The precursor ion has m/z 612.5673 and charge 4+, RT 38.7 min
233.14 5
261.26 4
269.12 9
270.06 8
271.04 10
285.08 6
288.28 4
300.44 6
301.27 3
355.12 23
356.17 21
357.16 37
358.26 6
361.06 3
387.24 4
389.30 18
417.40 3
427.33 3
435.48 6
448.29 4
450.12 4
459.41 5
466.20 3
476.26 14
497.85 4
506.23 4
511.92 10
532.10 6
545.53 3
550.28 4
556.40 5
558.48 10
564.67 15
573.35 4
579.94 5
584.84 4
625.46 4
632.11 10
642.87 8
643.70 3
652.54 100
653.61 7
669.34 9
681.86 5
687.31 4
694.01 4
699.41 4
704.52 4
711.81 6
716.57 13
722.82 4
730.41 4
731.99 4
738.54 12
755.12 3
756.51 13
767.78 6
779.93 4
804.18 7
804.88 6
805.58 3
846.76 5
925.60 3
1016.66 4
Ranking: {"IQGQELSPYQPPSPPPKSGFHR": "probable"}
Modified residues: none | Elemental formula: C111H167N31O32 | Theoretical neutral mass: 2446.2393 Da | Error: +0.3 ppm | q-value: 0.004 | Order taken from the database: I1-E5, P8-Y9, P11-S13, P15-R22
Ions assigned:
* 652.54 = y12^2
* 564.67 = y15^3
* 716.57 = y13^2
* 756.51 = b7
* 271.04 = a3
* 511.92 = y9^2
* 669.34 = b6
* 556.40 = b5
* 925.60 = y8

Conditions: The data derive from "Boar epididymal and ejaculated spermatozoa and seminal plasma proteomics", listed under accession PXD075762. Derived from Sus scrofa domesticus. Conditions of this sample: strain: Pietrain; material: epididymal spermatozoa; health: mature fertile; fraction: gel band 16; extract: SDS extraction, SDS-PAGE in-gel tryptic digest. Protease used: trypsin. Mass spectrometer LTQ Orbitrap Velos, fragmentation CID. Low-resolution MS/MS; allow 0.5 m/z on fragment masses.